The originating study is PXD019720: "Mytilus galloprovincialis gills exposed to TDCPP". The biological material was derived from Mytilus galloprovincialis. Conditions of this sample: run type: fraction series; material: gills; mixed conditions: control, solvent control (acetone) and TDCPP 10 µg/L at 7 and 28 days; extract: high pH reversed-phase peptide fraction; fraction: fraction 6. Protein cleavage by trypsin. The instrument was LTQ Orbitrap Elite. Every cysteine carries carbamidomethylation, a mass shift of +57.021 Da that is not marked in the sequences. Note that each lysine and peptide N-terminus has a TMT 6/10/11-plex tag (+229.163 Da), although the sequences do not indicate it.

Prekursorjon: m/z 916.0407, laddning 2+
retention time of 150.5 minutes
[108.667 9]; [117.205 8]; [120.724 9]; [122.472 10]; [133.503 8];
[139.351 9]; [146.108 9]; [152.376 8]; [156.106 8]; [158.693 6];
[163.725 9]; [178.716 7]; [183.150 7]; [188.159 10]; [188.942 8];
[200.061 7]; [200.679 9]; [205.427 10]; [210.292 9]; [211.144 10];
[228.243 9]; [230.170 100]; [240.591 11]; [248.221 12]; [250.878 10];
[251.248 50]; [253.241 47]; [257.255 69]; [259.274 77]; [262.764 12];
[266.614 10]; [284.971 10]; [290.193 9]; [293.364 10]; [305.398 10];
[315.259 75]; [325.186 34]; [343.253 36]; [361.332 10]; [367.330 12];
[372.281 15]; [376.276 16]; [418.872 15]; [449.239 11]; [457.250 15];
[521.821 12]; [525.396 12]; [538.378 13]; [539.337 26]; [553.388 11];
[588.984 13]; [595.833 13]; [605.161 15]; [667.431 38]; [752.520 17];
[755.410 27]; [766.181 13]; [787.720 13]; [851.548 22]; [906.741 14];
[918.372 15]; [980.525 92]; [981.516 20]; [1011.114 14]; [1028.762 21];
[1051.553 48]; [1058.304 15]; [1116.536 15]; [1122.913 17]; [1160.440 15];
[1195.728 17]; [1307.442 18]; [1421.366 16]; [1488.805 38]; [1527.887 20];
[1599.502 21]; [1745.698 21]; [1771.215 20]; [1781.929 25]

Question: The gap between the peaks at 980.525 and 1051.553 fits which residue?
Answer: The observed gap, 71.028, agrees with the residue mass of alanine (A), 71.037.

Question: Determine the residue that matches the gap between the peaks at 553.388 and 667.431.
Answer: The gap equals 114.043 and corresponds to asparagine (N), which has a residue mass of 114.043.

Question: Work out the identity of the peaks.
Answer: 376.276 -> y1 | 539.337 -> y2 | 755.410 -> y4 | 980.525 -> y6 | 1051.553 -> y7 | 1488.805 -> y11 | 343.253 -> b1 | 553.388 -> b3 | 667.431 -> b4 | 851.548 -> b6 | 315.259 -> a1 | 525.396 -> a3 | 325.186 -> PLN internal | 230.170 -> tag ion

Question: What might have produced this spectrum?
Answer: LPLNIAPQTDYK
ID confidence: high

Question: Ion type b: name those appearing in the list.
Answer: b1, b3, b4 and b6.

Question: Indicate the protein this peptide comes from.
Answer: Uncharacterized protein (MGAL_10B000006, A0A8B6EA83), residues 216 to 227; it is shared, with other genes numbering 1.

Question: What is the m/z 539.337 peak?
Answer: The peak at m/z 539.337 is the ion y2, which here means the last 2 residues (YK), charge 1+.

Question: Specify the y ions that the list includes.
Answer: y1, y2, y4, y6, y7 and y11.